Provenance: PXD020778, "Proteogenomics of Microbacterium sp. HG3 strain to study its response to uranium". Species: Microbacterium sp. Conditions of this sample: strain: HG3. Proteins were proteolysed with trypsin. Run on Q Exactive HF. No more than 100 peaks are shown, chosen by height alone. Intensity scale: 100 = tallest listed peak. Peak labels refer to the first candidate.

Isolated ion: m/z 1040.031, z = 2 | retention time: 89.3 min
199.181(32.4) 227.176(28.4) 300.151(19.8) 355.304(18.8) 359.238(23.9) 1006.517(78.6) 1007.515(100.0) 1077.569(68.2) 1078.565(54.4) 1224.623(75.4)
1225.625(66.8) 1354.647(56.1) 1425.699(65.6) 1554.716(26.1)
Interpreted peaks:
a(2)	199.18
b(2)	227.18
y(3)	359.24
y(10)	1006.52
y(12)	1224.62
y(12) iso1	1225.63
Call: LLLDAEAEFAGTSSDTVIAR (prob. 90%)
Formula: C90H147N23O33 | Cleavages seen: 4 of 19 | Order not fixed by the main ion series: L3-E8, F9-A10, G11-V17, I18-R20